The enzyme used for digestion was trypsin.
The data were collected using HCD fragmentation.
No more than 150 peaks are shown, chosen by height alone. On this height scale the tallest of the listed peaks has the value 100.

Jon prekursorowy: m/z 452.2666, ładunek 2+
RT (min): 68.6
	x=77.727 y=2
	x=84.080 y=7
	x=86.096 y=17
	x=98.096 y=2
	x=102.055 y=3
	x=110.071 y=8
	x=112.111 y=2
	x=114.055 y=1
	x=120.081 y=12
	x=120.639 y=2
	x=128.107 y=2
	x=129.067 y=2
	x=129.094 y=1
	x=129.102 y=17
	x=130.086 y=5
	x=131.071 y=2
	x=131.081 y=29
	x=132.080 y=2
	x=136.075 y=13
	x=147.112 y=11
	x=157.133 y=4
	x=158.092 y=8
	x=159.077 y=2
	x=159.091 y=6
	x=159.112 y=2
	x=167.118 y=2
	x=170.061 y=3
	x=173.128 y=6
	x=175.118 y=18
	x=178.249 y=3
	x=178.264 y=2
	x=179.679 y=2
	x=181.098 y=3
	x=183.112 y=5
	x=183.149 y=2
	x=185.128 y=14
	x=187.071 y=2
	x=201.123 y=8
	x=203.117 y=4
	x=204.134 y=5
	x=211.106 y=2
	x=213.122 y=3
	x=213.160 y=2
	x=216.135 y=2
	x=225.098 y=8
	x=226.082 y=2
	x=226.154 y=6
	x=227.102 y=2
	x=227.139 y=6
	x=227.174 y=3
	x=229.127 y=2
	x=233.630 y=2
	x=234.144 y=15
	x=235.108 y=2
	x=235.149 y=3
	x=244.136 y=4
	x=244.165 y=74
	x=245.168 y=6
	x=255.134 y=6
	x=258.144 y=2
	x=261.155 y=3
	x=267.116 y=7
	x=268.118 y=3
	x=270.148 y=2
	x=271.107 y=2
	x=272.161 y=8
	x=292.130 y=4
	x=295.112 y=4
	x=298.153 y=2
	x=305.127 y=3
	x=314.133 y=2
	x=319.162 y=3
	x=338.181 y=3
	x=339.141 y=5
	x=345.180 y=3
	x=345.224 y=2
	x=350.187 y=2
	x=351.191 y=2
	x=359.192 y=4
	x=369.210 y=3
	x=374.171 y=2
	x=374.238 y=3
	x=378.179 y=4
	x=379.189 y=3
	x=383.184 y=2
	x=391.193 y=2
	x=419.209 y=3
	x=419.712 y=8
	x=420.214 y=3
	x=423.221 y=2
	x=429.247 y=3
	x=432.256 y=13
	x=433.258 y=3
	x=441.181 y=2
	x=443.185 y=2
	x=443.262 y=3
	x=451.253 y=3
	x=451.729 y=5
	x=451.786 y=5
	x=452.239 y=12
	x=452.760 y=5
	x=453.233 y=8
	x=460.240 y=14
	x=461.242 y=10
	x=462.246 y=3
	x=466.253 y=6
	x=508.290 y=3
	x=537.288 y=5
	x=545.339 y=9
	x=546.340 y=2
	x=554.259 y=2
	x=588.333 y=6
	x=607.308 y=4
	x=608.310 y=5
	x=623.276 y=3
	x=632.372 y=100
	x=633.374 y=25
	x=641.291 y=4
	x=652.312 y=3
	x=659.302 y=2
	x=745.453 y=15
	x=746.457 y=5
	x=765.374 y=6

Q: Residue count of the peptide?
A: It contains 9 residues.

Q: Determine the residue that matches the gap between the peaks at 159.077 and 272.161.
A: gap=113.084; residue=leucine or isoleucine (L/I); residue mass=113.084

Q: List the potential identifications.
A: TGLSIVASR
Match probability: 95%

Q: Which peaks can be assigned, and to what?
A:
86.096,Imm-L/I
131.081,a2
158.092,y1-NH3
159.077,b2
173.128,internal LS-CO
175.118,y1
183.112,internal LS-H2O
201.123,internal LS
213.160,internal IV
244.165,a3
245.168,a3 M+1
258.144,internal GLS
272.161,b3
359.192,b4
432.256,y4
433.258,y4 M+1
443.262,precursor-H2O^2+
545.339,y5
546.340,y5 M+1
632.372,y6
633.374,y6 M+1
745.453,y7
746.457,y7 M+1

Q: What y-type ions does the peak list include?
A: y1, y4, y5, y6 and y7.